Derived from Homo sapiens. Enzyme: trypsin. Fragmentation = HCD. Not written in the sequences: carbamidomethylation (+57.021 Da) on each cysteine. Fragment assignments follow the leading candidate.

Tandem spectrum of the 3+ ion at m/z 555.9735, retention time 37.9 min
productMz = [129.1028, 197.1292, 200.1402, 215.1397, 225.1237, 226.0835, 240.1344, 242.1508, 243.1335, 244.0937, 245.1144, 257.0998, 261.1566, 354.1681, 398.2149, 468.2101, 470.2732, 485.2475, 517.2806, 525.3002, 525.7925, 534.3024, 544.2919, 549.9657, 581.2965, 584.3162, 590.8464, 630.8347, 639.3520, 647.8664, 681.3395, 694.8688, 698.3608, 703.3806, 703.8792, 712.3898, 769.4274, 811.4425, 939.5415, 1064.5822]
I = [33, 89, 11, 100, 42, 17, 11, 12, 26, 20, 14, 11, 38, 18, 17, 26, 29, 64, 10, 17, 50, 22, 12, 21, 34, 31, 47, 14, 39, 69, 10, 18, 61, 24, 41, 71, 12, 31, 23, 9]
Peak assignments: 129.1028 y1-H2O, 215.1397 a2, 225.1237 b2-H2O, 226.0835 internal EN-H2O, 242.1508 internal LQ, 243.1335 b2, 244.0937 internal EN, 261.1566 y2, 354.1681 b3-H2O, 398.2149 y3, 468.2101 b4-H2O, 470.2732 y8^2, 485.2475 y4, 525.3002 y9-H2O^2, 525.7925 y9-NH3^2, 534.3024 y9^2, 549.9657 parent-H2O^3, 581.2965 b5-H2O, 584.3162 y5, 590.8464 y10^2, 639.3520 y11-NH3^2, 647.8664 y11^2, 681.3395 y6-NH3, 694.8688 b12-NH3^2, 698.3608 y6, 703.3806 b12^2, 703.8792 y12-NH3^2, 712.3898 y12^2, 811.4425 y7, 939.5415 y8, 1064.5822 b9-H2O
Candidates:
  ELENLQKLNVSHNK - near certain, 99%
Modifications: none; Calculated mass: 1664.8846 Da; Intensity explained: 85%; Protein match: Leucine-rich repeat-containing protein 40 (LRRC40, Q9H9A6); Position in protein: 126-139; Organism: Homo sapiens; Observed mass: 1664.899 Da; Stretches of unproven order: E1-L2, N13-K14